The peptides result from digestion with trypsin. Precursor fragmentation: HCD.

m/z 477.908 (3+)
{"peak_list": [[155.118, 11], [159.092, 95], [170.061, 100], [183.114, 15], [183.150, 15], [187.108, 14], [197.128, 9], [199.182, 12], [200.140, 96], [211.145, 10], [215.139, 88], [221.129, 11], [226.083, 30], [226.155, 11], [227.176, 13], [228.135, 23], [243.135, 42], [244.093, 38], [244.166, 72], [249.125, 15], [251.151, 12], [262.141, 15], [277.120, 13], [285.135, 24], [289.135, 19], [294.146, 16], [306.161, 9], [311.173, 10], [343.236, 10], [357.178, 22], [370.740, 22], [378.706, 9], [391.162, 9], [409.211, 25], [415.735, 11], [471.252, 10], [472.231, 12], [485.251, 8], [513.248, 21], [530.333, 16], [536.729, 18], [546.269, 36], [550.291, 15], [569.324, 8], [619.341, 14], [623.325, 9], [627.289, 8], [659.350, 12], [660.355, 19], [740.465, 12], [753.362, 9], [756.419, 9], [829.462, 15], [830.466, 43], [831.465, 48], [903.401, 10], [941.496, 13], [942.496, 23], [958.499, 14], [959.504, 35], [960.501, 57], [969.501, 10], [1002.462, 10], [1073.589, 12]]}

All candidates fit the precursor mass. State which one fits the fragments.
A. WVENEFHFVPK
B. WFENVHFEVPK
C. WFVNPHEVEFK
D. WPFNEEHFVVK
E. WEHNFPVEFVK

B, peptide WFENVHFEVPK.

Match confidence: 99%
Matched peaks: 244.166: y(2); 343.236: y(3); 619.341: y(5); 756.419: y(6); 378.706: y(6)^2; 969.501: y(8); 623.325: y(10)^2; 226.155: y(2)-H2O; 536.729: b(8)-NH3^2; 306.161: a(2); 472.231: parent-NH3^3; 159.092: imm(W)
Another precursor seems to contribute: IENIEGIIHFDK/3 at m/z 476.59, with 243.135: b(2); 262.141: y(2); 357.178: b(3); 409.211: y(3); 546.269: y(4); 659.350: y(5); 829.462: y(7); 958.499: y(8)